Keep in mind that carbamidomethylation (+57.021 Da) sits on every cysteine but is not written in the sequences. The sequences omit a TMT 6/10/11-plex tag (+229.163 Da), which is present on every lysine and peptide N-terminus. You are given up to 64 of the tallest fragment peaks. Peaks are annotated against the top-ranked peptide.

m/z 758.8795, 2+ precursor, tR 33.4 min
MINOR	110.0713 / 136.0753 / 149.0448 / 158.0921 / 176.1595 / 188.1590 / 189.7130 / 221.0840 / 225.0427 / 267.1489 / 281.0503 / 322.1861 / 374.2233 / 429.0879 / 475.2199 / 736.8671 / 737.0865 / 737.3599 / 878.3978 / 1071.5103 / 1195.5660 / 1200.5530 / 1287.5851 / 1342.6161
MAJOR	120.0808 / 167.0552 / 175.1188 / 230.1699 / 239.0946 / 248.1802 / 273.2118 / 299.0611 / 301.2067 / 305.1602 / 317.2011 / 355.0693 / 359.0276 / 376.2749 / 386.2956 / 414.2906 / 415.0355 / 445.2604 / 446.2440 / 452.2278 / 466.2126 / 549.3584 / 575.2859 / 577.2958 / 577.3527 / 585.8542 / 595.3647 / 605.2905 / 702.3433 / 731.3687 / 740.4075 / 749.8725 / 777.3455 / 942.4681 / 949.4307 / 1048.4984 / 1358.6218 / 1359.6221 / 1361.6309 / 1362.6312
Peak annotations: 120.0808 [F immonium], 158.0921 [y1-NH3], 175.1188 [y1], 230.1699 [tag ion], 305.1602 [y2-NH3], 317.2011 [b1], 322.1861 [y2], 446.2440 [b2], 452.2278 [y3-NH3], 575.2859 [b3], 740.4075 [y6], 749.8725 [prec-H2O^2], 777.3455 [b5], 878.3978 [b6], 942.4681 [y8], 949.4307 [b7], 1048.4984 [b8], 1071.5103 [y9], 1195.5660 [b9], 1200.5530 [y10]
Peptide call: SEESDTAVFFR 0.99
Modifications: only the fixed ones | Monoisotopic mass: 1515.7408 Da | Share of listed intensity explained: 36% | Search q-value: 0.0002 | Measured neutral mass: 1515.744 Da | Stretches of unproven order: S4-D5

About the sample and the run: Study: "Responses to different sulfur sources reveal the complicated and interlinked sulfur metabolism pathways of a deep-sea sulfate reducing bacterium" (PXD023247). Sample source (organism): Oceanidesulfovibrio marinus. Experimental condition: run type: fraction series; strain: CS1; material: cells. The proteins had been digested by trypsin. Peptides were fragmented with HCD and the spectra were recorded on Q Exactive Plus.